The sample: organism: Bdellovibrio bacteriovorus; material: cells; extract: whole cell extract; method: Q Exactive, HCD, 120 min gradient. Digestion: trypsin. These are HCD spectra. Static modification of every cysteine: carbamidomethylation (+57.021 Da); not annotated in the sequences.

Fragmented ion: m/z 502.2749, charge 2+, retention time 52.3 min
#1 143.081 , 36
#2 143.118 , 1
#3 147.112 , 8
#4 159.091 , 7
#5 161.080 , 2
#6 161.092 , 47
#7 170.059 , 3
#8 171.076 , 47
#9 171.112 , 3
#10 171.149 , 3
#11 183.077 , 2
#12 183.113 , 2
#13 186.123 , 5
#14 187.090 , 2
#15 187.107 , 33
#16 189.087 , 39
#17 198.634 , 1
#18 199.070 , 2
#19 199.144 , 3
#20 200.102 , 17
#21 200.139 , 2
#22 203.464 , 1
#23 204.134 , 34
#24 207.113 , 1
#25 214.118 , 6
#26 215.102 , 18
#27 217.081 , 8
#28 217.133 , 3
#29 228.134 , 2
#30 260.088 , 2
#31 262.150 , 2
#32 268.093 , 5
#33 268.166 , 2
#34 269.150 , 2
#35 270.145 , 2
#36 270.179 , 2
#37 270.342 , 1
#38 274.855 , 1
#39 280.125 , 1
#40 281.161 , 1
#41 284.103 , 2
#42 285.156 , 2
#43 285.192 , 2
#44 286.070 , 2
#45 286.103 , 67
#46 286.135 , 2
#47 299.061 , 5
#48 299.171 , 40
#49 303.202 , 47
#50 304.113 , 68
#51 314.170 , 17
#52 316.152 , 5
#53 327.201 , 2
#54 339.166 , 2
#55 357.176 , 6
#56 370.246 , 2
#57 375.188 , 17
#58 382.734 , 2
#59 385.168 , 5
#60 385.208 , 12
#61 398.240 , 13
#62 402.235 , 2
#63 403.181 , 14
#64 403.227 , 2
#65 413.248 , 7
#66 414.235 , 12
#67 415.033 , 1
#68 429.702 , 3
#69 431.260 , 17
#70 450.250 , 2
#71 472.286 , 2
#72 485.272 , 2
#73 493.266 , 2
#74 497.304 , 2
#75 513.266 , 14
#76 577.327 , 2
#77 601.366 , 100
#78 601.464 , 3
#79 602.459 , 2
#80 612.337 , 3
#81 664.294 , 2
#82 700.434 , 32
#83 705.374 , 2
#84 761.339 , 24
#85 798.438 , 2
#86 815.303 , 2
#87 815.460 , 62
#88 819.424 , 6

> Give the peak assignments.
147.11,y1
204.13,y2
303.20,y3
431.26,y4
601.37,y6
700.43,y7
815.46,y8
189.09,b2
304.11,b3
403.18,b4
186.12,y2-H2O
187.11,y2-NH3
285.19,y3-H2O
413.25,y4-H2O
414.24,y4-NH3
485.27,y5-NH3
798.44,y8-NH3
171.08,b2-H2O
286.10,b3-H2O
385.17,b4-H2O
161.09,a2
375.19,a4
493.27,parent-H2O++
143.12,int VA-CO
171.11,int VA
171.15,int VV-CO
199.07,int TD-H2O
199.14,int VV
200.10,int AQ
200.14,int QV-CO
215.10,int DV
217.08,int TD
228.13,int QV
270.18,int VVA
285.16,int QVG
299.17,int VAQ
314.17,int DVV
316.15,int TDV
385.21,int DVVA
398.24,int VVAQ

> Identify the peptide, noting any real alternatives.
STDVVAQVGK
Confidence: 0.99

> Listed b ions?
b2, b3 and b4.

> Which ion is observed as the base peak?
Peak at m/z 601.366, assigned y6: the last 6 residues (VAQVGK), charge 1+.